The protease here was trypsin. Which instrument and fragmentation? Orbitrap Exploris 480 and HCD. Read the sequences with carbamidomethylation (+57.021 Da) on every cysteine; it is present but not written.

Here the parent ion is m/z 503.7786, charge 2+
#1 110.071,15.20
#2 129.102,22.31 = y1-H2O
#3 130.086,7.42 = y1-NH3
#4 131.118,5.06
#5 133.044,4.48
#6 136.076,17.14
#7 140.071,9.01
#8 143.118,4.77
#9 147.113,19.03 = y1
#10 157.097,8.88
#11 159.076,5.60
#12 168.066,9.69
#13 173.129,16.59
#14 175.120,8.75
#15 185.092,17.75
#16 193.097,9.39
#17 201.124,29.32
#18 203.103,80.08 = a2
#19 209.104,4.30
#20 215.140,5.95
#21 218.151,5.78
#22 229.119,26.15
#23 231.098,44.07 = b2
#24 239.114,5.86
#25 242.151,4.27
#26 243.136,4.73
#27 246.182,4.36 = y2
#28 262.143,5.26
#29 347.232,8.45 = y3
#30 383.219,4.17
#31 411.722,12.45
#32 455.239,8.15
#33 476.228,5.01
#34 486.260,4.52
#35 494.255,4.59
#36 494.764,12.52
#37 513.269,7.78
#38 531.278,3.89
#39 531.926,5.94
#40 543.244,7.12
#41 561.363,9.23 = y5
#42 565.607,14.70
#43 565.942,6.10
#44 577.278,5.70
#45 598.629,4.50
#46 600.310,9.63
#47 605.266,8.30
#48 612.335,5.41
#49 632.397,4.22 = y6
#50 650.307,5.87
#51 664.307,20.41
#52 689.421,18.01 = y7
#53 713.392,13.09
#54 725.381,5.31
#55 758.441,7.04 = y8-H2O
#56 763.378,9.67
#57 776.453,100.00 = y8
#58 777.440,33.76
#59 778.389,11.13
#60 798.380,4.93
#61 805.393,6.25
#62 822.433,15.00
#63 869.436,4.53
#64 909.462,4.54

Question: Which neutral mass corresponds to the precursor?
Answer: Using (m/z − 1.00728) × 2, the mass is 1005.543 Da.

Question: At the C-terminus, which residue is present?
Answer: The residue is lysine (K).

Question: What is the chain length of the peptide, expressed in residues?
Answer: The peptide has 10 residues.

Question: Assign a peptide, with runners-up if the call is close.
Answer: TESGATLTVK
Reliability: probable, 90%
Next best: none found

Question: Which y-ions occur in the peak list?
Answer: y1, y2, y3, y5, y6, y7 and y8.